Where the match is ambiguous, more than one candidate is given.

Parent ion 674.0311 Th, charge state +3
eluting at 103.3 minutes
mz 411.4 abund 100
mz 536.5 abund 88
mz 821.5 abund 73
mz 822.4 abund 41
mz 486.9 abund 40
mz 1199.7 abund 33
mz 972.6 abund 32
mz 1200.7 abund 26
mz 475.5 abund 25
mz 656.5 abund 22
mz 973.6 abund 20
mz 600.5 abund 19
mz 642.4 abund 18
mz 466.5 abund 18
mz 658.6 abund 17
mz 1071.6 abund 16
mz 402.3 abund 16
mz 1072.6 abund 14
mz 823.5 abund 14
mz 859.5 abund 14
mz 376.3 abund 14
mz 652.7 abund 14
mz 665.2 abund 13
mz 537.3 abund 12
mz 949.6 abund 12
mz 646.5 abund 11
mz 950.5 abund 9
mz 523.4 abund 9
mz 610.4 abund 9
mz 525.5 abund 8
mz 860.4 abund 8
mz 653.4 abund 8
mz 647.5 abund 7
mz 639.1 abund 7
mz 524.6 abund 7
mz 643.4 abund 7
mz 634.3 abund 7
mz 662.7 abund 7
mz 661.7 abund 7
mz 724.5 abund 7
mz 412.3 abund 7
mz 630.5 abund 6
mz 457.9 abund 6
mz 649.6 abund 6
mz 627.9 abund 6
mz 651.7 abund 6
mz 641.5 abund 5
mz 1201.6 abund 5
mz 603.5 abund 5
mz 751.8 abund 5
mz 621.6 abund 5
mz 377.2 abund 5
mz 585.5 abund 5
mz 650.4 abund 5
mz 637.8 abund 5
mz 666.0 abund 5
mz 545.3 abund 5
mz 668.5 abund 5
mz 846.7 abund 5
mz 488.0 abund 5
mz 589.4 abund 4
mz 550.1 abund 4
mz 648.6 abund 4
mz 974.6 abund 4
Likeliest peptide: (+229.16)-LEESGGGLVQPGGSM(+15.99)K(+229.16)
Assignment confidence: weak, 50%
Not ruled out: (+229.16)-IEESGGGLVQPGGSM(+15.99)K(+229.16), weak, 50%
These differ only by I and L, which have the same mass.
Measured neutral mass: 2019.071 Da
Peak identities under the best match: 411.4 -> y6^2+ | 536.5 -> b9^2+ | 821.5 -> y6 | 822.4 -> y6 M+1 | 486.9 -> b8^2+ | 1199.7 -> b10 | 972.6 -> b8 | 1200.7 -> b10 M+1 | 475.5 -> y7^2+ | 973.6 -> b8 M+1 | 600.5 -> b10^2+ | 1071.6 -> b9 | 859.5 -> b7 | 376.3 -> y1 | 949.6 -> y7 | 950.5 -> y7 M+1 | 523.4 -> y2 | 610.4 -> y3 | 860.4 -> b7 M+1 | 724.5 -> y5 | 377.2 -> y1 M+1

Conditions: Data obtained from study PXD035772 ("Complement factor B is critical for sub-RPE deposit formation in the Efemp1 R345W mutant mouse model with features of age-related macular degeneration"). Species of origin: Mus musculus. Proteins were subjected to digestion with trypsin. The spectra come from Orbitrap Fusion Lumos, and fragmentation was by CID. Expect fragment mass errors of up to 0.5 m/z.